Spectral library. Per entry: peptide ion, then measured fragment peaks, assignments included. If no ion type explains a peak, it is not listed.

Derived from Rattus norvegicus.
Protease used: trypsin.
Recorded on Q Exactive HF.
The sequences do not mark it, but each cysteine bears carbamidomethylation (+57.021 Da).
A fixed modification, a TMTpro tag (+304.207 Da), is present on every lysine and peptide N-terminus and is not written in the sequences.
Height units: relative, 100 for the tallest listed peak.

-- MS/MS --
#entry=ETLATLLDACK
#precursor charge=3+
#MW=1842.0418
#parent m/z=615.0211
#Mass	I(rel) %	annotation
229.12	7	internal LD
305.21	22	tag ion
434.26	11	b1+
451.32	68	y1+
535.31	25	b2+
611.35	64	y2+
648.39	44	b3+
682.39	30	y3+
719.43	62	b4+
797.42	49	y4+
802.46	100	b5-H2O+
820.47	84	b5+
910.50	13	y5+
915.55	21	b6-H2O+
933.56	18	b6+
Estimated confidence: firm